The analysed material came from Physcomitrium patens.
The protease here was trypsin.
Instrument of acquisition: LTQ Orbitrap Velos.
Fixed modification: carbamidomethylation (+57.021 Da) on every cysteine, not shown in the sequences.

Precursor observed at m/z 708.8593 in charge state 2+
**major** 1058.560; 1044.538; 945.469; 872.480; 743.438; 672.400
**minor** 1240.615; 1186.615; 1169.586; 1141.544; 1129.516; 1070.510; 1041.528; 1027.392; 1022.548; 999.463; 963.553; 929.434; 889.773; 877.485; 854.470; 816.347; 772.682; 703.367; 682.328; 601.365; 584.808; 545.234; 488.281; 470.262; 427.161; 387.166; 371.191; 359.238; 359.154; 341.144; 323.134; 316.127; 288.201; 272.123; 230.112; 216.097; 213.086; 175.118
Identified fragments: 175.118 (y1) | 213.086 (b2-H2O) | 216.097 (internal SQ) | 272.123 (internal EAA) | 288.201 (y2) | 316.127 (internal WE) | 341.144 (b3-H2O) | 359.154 (b3) | 359.238 (y3) | 387.166 (internal WEA) | 488.281 (y4) | 545.234 (b4) | 584.808 (y10-H2O 2+) | 601.365 (y5) | 672.400 (y6) | 743.438 (y7) | 816.347 (b7) | 854.470 (y8-H2O) | 872.480 (y8) | 929.434 (b8) | 1041.528 (y9-NH3) | 1058.560 (y9) | 1129.516 (b10) | 1169.586 (y10-NH3) | 1186.615 (y10)
Assignment: [Acetyl]-TSQWEAALEALR, almost certain
PTMs: acetylation on the N-terminus
Calculated monoisotopic mass: 1415.7045 Da
Explained intensity: 77%
Backbone bonds with an ion: 10 of 11
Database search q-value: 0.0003
Protein: 3,4-dihydroxy-2-butanone-4-phosphate synthase (LOC112282095, A9SK36)
Protein positions: 2-13
Precursor neutral mass: 1415.704 Da
Residues the ladder does not order: T1-S2